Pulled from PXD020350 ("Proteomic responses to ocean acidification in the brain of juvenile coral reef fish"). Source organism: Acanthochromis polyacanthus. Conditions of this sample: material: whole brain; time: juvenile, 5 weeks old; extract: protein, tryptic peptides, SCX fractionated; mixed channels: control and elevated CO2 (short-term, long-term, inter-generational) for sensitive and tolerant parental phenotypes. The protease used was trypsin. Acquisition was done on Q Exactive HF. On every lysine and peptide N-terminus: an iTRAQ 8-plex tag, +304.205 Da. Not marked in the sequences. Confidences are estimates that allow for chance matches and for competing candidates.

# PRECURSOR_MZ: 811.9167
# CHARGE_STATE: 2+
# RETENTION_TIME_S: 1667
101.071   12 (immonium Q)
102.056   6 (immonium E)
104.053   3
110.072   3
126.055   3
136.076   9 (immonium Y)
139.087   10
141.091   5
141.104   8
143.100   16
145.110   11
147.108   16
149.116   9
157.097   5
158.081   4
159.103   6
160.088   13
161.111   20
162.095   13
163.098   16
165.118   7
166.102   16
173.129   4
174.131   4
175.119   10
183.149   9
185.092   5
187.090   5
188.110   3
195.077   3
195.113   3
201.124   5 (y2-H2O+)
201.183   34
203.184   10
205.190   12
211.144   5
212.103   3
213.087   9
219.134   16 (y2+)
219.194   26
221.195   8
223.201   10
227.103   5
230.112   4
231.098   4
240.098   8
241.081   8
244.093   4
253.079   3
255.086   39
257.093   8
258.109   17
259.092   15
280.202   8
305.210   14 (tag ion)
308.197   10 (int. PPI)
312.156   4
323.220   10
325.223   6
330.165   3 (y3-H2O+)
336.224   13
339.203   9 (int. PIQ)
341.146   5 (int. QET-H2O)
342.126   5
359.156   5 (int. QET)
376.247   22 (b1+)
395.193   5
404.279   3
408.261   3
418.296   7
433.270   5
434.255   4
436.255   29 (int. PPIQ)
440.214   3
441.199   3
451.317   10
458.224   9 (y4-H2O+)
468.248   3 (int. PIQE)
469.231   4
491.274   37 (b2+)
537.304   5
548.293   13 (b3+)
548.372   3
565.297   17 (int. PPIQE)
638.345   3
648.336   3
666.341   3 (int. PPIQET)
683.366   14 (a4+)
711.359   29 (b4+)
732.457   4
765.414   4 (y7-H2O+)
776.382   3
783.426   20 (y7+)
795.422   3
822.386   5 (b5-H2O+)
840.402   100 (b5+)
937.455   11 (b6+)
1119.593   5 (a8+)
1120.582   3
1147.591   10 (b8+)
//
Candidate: ADGYEPPIQETV
Estimated probability: 0.99
Mods: only the fixed ones; Molecular formula: C65[13C]7H111N16[15N]O25; Theoretical neutral mass: 1621.8142 Da; Share of listed intensity explained: 42%; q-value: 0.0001; Observed mass: 1621.819 Da; Residues the ladder does not order: P7-I8, Q9-E10, T11-V12